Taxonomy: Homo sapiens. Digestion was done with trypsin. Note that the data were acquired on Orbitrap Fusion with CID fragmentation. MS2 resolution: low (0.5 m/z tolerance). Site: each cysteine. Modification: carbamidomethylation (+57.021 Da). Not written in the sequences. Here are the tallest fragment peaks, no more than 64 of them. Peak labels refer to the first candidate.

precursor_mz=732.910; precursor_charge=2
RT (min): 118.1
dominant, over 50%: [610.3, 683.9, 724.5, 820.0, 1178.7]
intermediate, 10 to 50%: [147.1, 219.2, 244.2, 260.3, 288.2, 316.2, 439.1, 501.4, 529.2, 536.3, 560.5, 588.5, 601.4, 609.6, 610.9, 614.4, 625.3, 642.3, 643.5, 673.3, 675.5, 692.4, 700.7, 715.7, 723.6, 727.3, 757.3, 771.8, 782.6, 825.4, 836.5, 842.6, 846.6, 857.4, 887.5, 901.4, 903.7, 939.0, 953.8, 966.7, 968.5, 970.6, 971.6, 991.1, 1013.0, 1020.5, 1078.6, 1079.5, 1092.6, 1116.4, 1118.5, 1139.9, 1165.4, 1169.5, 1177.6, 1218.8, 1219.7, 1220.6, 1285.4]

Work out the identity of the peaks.
147.1	y1 +K
260.3	y2 +I
501.4	y4 +QL
614.4	y5 +L
727.3	y6 +L
842.6	y7 +D
970.6	y8 +Q
1218.8	y10 +TM(ox)
610.3	y10 2+
683.9	y11 2+ +F
1092.6	b9
219.2	a2
971.6	y8 M+1

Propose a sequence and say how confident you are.
VFTM(ox)QDLLQLIK
Certainty: 0.99

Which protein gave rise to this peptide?
Centriole and centriolar satellite protein OFD1 (OFD1, O75665), residues 105 to 116.

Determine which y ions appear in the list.
y1, y2, y4, y5, y6, y7, y8, y10 and y11.